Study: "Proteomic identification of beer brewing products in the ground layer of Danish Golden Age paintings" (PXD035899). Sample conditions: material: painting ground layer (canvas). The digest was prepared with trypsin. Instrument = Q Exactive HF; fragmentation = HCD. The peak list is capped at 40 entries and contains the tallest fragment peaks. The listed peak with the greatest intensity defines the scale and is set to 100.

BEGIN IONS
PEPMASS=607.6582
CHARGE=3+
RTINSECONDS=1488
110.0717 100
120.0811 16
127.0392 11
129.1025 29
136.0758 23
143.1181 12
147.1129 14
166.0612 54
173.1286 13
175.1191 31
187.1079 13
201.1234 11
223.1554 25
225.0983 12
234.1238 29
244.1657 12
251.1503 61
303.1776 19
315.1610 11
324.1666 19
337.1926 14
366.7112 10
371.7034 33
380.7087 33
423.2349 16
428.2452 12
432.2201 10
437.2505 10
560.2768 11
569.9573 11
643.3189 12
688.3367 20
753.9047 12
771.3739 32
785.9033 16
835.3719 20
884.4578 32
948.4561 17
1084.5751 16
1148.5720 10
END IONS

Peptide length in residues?
It contains 15 residues.

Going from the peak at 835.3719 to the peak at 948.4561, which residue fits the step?
The peaks are 113.0842 apart, matching leucine or isoleucine (L/I) with residue mass 113.0841.

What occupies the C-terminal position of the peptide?
Arginine, i.e. R.

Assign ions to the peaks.
y1 at 175.1191, y2 at 303.1776, y3 at 432.2201, y4 at 560.2768, y5 at 688.3367, y6 at 835.3719, y7 at 948.4561, y9 at 1148.5720, y10²⁺ at 643.3189, y13²⁺ at 785.9033, y14³⁺ at 569.9573, b2 at 251.1503, b4 at 437.2505, b6²⁺ at 337.1926, b7²⁺ at 380.7087, y6-CH4SO at 771.3739, y7-CH4SO at 884.4578, y9-CH4SO at 1084.5751, y13-CH4SO²⁺ at 753.9047, b7-H2O²⁺ at 371.7034, b8-H2O²⁺ at 428.2452, a2 at 223.1554, int SI-CO at 173.1286, int SV at 187.1079, int SI at 201.1234, int HS at 225.0983, int HSV at 324.1666, int HSVV at 423.2349, H immonium at 110.0717

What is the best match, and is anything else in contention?
IHSVVHSIIM(ox)QQEQR (confidence 99%)